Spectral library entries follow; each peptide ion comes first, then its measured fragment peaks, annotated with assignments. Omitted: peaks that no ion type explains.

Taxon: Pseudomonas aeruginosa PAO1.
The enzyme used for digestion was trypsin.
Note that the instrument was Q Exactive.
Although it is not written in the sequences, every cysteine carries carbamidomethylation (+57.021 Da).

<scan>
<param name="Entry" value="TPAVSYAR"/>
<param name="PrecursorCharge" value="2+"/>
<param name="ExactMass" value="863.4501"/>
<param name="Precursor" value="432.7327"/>
<Mz>169.097 171.113 175.119 181.096 199.107 382.208 496.252 595.316 666.357</Mz>
<RelativeIntensity>21.0 16.5 52.4 11.3 20.6 15.7 66.2 74.3 100.0</RelativeIntensity>
<annotation>"internal-PA" "a2" "y1" "b2-H2O" "b2" "y7++" "y4" "y5" "y6"</annotation>
</scan>
Probability: 99%

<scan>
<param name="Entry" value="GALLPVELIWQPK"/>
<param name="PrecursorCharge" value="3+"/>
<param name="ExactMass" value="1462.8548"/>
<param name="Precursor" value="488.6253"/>
<Mz>159.091 169.133 197.128 199.180 211.144 215.138 226.119 226.154 227.175 242.149 243.131 244.165 300.170 315.144 326.170 327.237 354.213 355.197 355.233 372.223 424.293 428.230 439.254 452.286 552.338 558.302 671.385 680.394 784.471 913.511 1012.584</Mz>
<RelativeIntensity>29.7 51.0 42.9 19.6 5.7 6.5 7.2 15.4 6.9 52.7 7.2 100.0 12.5 23.4 46.8 8.1 16.2 21.8 11.3 10.3 5.6 7.9 26.5 7.4 10.1 50.2 26.2 10.1 19.4 18.3 5.3</RelativeIntensity>
<annotation>"imm W" "internal-PV-CO" "internal-PV" "internal-LL-CO" "internal-LP" "internal-EL-CO" "internal-QP" "y2-H2O" "internal-LL" "b3" "internal-EL" "y2" "internal-IW" "internal-WQ" "internal-PVE" "a4" "y3-H2O" "y3-NH3" "b4" "y3" "a5" "internal-IWQ" "internal-LPVE" "b5" "internal-PVELI" "y4" "y5" "b7" "y6" "y7" "y8"</annotation>
</scan>
Probability: 99%